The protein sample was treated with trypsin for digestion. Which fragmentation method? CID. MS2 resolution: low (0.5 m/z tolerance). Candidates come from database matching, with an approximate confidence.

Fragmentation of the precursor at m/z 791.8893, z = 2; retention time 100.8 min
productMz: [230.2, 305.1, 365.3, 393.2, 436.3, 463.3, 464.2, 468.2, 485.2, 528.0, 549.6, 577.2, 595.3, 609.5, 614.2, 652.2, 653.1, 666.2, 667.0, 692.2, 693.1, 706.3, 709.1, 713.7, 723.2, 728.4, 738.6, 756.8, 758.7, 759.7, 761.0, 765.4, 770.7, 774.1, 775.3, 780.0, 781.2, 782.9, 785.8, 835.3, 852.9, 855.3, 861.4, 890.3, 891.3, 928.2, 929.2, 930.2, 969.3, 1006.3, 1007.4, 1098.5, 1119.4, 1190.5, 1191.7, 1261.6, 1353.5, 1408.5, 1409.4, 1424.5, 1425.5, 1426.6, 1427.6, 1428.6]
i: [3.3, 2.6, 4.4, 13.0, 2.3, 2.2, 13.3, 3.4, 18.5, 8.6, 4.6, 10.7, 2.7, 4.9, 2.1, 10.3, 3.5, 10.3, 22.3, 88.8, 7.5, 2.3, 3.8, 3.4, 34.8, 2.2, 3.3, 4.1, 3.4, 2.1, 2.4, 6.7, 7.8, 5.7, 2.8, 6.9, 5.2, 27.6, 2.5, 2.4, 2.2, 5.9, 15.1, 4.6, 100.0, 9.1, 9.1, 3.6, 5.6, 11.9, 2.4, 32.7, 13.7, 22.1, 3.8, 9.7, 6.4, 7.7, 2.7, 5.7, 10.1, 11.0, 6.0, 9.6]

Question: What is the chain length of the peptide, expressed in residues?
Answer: Its length is 10 residues.

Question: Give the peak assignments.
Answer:
m/z 305.1: y2-NH3
m/z 393.2: b1
m/z 436.3: a2
m/z 464.2: b2
m/z 468.2: y3-NH3
m/z 485.2: y3
m/z 577.2: b3
m/z 614.2: y4
m/z 692.2: b4
m/z 693.1: b4 isotope
m/z 728.4: y5
m/z 782.9: prec-H2O 2+
m/z 855.3: b5
m/z 891.3: y6
m/z 969.3: b6
m/z 1006.3: y7
m/z 1007.4: y7 isotope
m/z 1098.5: b7
m/z 1119.4: y8
m/z 1190.5: y9
m/z 1191.7: y9 isotope
m/z 1261.6: b8
m/z 1408.5: b9
m/z 1409.4: b9 isotope

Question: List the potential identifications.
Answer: (+229.16)-YALDYNEYFR - confident

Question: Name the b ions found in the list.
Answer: b1, b2, b3, b4, b5, b6, b7, b8 and b9.

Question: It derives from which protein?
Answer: Hypoxanthine-guanine phosphoribosyltransferase (Hprt1, P00493), residues 191 to 200.